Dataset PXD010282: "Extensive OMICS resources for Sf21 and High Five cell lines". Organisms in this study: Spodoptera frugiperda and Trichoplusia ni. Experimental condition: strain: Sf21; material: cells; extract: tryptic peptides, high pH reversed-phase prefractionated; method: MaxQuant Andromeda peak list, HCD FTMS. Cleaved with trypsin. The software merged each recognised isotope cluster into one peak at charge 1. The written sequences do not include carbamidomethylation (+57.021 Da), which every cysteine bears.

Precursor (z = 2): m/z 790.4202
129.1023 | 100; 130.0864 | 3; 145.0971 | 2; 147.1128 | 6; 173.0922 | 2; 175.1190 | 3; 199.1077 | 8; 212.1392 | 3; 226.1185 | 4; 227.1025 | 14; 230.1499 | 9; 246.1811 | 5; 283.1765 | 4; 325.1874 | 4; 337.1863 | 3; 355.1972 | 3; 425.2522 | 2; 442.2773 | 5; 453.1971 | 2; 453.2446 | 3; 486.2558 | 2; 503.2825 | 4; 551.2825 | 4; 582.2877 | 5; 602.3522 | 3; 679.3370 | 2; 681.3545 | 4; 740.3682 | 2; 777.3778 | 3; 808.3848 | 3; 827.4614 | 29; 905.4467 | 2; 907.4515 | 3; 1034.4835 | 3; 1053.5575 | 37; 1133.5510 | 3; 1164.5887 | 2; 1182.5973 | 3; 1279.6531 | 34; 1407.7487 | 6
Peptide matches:
- ATKPEPEPQVQEVK (0.99)
Monoisotopic mass: 1578.8253 Da; Share of listed intensity explained: 91%; Residues whose order the peaks leave open: A1-T2, P6-E7, P8-Q9, Q11-E12
Labelled peaks:
y1-H2O+ 129.1023
y1-NH3+ 130.0864
a2+ 145.0971
y1+ 147.1128
b2+ 173.0922
int. PE-CO 199.1077
int. TK-H2O 212.1392
int. PQ 226.1185
int. PE 227.1025
int. TK 230.1499
y2+ 246.1811
b3-H2O+ 283.1765
int. PQV 325.1874
int. KPE-H2O 337.1863
int. KPE 355.1972
int. PEPE 453.1971
int. PQVQ 453.2446
y4-NH3+ 486.2558
y4+ 503.2825
int. PEPQV 551.2825
int. PQVQE 582.2877
y5+ 602.3522
int. PEPQVQ 679.3370
int. PQVQEV 681.3545
y7+ 827.4614
y9+ 1053.5575
y10-H2O+ 1164.5887
y10+ 1182.5973
y11+ 1279.6531
y12+ 1407.7487